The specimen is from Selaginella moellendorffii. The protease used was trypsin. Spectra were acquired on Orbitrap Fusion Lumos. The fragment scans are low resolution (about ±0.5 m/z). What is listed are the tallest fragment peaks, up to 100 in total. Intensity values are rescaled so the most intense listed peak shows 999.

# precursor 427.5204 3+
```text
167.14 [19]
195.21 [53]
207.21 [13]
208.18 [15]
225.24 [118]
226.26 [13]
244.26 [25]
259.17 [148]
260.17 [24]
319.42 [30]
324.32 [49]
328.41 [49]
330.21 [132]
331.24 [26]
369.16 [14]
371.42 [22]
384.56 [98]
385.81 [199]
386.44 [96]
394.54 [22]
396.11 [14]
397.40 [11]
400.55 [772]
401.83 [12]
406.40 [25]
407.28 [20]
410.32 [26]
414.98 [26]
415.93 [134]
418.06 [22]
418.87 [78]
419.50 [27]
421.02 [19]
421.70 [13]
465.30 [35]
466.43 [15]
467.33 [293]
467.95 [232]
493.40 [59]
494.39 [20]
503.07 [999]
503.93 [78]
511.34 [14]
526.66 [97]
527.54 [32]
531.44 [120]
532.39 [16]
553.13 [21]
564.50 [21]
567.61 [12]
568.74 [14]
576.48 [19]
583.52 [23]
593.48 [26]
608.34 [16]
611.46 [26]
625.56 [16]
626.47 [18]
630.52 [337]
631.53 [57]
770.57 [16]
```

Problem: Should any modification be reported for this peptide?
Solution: Yes, specifically oxidation on M2.

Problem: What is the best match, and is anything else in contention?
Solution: EM(ox)AYDEEHIK
P(correct): 0.99

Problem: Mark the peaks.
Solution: {"b2-H2O": 259.17, "y5^2+": 328.41, "b3-H2O": 330.21, "y9^3+": 384.56, "y6^2+": 385.81, "y7^2+": 467.33, "y8^2+": 503.07}

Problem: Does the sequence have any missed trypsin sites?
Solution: None present.

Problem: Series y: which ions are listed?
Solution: y5, y6, y7, y8 and y9.

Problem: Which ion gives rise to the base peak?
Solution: m/z 503.07 is due to y8^2+, that is, the last 8 residues (AYDEEHIK), charge 2+.

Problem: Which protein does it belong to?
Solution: cysteine desulfurase (SELMODRAFT_105841, D8S0K7), residues 266 to 275; it is shared, with other genes numbering 1.